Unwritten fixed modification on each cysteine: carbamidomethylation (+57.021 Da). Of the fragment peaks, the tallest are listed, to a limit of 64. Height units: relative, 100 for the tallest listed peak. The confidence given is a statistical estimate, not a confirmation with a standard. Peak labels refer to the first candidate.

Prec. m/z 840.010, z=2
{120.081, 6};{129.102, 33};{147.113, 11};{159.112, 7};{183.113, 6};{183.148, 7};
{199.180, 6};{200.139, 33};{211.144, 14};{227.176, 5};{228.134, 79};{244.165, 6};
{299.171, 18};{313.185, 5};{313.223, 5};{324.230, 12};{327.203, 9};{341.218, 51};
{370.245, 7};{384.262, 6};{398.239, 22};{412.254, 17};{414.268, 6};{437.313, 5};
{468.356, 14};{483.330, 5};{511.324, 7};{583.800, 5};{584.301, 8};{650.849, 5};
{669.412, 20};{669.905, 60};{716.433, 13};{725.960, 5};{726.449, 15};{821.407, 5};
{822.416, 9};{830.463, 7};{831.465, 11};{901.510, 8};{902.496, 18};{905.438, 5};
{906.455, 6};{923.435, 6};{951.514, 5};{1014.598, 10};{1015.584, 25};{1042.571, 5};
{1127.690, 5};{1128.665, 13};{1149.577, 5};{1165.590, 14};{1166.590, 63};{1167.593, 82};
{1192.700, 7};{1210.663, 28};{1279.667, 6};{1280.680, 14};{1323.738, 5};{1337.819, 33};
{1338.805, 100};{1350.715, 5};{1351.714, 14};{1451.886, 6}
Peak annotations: {"147.113": "y(1)", "716.433": "y(7)", "831.465": "y(8)", "902.496": "y(9)", "1015.584": "y(10)", "1128.665": "y(11)", "1338.805": "y(13)", "669.905": "y(13)++", "1451.886": "y(14)", "726.449": "y(14)++", "228.134": "b(2)", "341.218": "b(3)", "129.102": "y(1)-H2O", "200.139": "a(2)", "313.223": "a(3)", "183.148": "internal LP-CO", "199.180": "internal LL-CO", "211.144": "internal LP", "227.176": "internal LL", "324.230": "internal LLP", "437.313": "internal LLPL"}
Suggested sequence: NLLPLIIAN[Deamidated]GGVDKIK (confidence 98%)
Modifications: deamidation on N9
Elemental formula: C77H135N19O22
Theoretical neutral mass: 1678.0029 Da
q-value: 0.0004
Measured neutral mass: 1678.005 Da

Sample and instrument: Proteins were digested with trypsin. Note that the data were acquired on Orbitrap Exploris 480 with HCD fragmentation.